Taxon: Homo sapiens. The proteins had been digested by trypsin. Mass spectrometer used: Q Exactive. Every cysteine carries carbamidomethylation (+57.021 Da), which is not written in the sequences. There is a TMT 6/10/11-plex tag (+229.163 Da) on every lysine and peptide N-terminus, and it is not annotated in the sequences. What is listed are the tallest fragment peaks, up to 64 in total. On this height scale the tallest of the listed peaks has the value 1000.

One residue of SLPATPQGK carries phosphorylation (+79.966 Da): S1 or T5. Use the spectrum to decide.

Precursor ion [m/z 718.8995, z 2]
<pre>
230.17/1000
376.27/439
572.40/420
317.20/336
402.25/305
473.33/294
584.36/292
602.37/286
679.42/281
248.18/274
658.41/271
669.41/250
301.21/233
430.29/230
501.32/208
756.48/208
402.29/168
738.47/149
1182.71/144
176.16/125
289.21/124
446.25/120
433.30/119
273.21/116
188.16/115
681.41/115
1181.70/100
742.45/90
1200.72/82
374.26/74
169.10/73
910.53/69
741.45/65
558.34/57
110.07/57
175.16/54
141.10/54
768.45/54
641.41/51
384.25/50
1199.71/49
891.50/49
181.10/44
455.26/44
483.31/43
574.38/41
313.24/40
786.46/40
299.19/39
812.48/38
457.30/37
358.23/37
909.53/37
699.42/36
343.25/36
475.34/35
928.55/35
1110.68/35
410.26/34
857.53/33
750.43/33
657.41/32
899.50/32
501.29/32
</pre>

T5 carries the modification: SLPAT(+79.97)PQGK. The modification must be on T5, not on S1, to fit b1 at 317.20 and b2 at 430.29.

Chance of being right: 99%
Annotated peaks: 230.17 cleaved tag | 376.27 y1 | 317.20 b1 | 658.41 y4 | 430.29 b2 | 402.29 a2 | 289.21 a1 | 433.30 y2 | 681.41 b5-H3PO4 | 741.45 y5-H3PO4 | 812.48 y6-H3PO4 | 909.53 y7-H3PO4